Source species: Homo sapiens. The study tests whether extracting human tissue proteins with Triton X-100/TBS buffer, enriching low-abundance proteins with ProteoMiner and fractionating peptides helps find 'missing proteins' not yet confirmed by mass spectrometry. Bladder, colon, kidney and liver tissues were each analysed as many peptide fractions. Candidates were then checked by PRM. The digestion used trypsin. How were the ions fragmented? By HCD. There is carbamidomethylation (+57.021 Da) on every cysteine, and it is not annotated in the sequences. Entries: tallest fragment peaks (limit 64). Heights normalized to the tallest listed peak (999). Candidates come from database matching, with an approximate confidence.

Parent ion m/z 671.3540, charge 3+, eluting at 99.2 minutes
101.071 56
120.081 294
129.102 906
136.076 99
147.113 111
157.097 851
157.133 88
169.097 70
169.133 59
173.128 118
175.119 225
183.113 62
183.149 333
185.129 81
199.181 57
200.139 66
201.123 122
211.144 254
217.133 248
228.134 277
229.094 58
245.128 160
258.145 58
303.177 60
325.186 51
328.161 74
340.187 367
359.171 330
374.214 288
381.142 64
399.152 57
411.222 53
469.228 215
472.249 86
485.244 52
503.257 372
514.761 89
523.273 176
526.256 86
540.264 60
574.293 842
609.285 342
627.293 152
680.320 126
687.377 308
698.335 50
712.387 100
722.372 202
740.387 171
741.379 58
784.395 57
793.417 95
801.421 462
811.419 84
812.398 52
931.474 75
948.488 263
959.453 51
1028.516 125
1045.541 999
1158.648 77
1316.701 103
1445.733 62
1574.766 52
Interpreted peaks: Q immonium at 101.071 | F immonium at 120.081 | a1 at 129.102 | b1 at 157.097 | internal-LA-CO at 157.133 | internal-AP at 169.097 | y1 at 175.119 | internal-PL-CO at 183.149 | internal-LA at 185.129 | a2 at 200.139 | internal-PL at 211.144 | internal-PF-CO at 217.133 | b2 at 228.134 | internal-PF at 245.128 | y2 at 303.177 | b3 at 325.186 | internal-PLE at 340.187 | internal-PFN at 359.171 | y3 at 374.214 | internal-APLE at 411.222 | internal-PLEE at 469.228 | y4-H2O at 485.244 | y4 at 503.257 | y9-NH3++ at 514.761 | y9++ at 523.273 | y5 at 574.293 | internal-PLEEGT at 627.293 | y6 at 687.377 | y7-NH3 at 784.395 | y7 at 801.421 | y8 at 948.488 | y9-NH3 at 1028.516 | y9 at 1045.541 | y12 at 1316.701 | y13 at 1445.733 | y14 at 1574.766
What it could be: {"(carb)-IAPLEEGTLPFNLAEAQR": "confident"}
Mods: carbamylation on the N-terminus; Theoretical neutral mass: 2011.0375 Da; Mass error: +1.3 ppm; Intensity explained: 78%; Bond coverage: 15 of 17; Protein's organism: Homo sapiens; Observed mass: 2011.040 Da